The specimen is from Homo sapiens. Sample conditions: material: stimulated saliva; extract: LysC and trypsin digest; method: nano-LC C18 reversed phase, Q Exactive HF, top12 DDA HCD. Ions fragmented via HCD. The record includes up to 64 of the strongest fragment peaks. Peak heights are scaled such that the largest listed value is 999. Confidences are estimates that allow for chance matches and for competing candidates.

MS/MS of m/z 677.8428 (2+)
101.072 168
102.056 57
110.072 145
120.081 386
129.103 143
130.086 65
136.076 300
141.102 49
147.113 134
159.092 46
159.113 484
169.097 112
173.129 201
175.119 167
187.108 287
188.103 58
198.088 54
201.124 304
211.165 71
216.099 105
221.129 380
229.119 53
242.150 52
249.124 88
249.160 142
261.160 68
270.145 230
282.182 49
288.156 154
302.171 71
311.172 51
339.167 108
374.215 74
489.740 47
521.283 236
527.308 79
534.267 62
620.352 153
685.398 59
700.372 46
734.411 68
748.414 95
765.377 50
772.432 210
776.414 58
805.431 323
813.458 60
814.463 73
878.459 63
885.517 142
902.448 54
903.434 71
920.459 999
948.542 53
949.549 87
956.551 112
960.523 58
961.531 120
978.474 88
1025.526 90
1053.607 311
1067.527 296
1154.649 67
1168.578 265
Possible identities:
#1 SVTFN[+0.9840]GQVFQAR	0.99
PTMs: deamidation on N5; Formula: C60H91N17O19; Calculated monoisotopic mass: 1353.6677 Da; Precursor mass error: +2.5 ppm; Protein's organism: Homo sapiens; Residues the ladder does not order: S1-V2, Q10-A11
Explained peaks: 920.459 -> y8, 159.113 -> a2, 120.081 -> imm F, 221.129 -> internal TF-28, 805.431 -> y7, 201.124 -> internal VT, 1067.527 -> y9, 187.108 -> b2, 1168.578 -> y10, 521.283 -> y4, 270.145 -> b3-18, 173.129 -> internal VT-28, 101.072 -> imm Q, 175.119 -> y1, 288.156 -> b3, 620.352 -> y5, 169.097 -> b2-18, 748.414 -> y6, 249.124 -> internal TF, 374.215 -> y3, 903.434 -> y8-17, 534.267 -> y9(2+)